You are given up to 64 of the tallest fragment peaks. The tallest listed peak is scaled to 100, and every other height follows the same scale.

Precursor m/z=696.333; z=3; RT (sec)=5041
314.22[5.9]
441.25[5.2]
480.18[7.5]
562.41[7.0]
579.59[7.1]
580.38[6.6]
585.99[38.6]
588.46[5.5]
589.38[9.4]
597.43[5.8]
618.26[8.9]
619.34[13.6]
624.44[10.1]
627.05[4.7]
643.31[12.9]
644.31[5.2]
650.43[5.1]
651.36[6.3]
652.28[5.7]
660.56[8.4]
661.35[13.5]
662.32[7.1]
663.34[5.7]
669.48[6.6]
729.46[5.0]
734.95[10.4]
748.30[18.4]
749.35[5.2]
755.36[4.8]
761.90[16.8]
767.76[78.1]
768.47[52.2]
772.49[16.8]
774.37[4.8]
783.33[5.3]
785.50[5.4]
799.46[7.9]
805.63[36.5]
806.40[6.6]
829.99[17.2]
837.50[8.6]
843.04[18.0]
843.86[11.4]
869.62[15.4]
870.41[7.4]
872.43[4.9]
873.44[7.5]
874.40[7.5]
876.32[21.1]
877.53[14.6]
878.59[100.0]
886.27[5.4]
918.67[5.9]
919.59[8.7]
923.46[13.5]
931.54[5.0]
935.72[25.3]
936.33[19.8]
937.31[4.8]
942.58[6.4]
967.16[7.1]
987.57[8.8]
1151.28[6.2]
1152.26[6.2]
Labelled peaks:
* 619.34 = y5
* 748.30 = y6
* 876.32 = y7
* 772.49 = y13^2
* 829.99 = y14^2
* 878.59 = y15^2
* 585.99 = y15^3
* 936.33 = y16^2
* 624.44 = y16^3
* 734.95 = b13^2
* 785.50 = b14^2
* 931.54 = b16^2
* 967.16 = b17^2
* 869.62 = y15-H2O^2
Candidates, best first:
#1 DTDPDSK[Label:13C(6)15N(2)]PFSLQETYEAK[Label:13C(6)15N(2)] 99%
Mods: a heavy SILAC label on K7 and a heavy SILAC label on K18 | Theoretical neutral mass: 2085.9713 Da | Explained intensity: 35% | Bond coverage: 10 of 17 | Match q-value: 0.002 | Measured neutral mass: 2085.977 Da

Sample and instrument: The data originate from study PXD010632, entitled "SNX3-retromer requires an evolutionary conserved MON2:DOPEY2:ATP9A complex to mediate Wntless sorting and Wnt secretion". Organism of origin: Homo sapiens. Sample conditions: strain: RPE-1; material: cell lysate; extract: GFP nanotrap immunoprecipitation; silac channels: GFP (light), GFP-SNX3 (medium), GFP-SNX12 (heavy). Digestion enzyme: trypsin. The peptide ions were fragmented by CID; the mass spectrometer was LTQ Orbitrap Velos. Fragment m/z values are accurate only to about 0.5.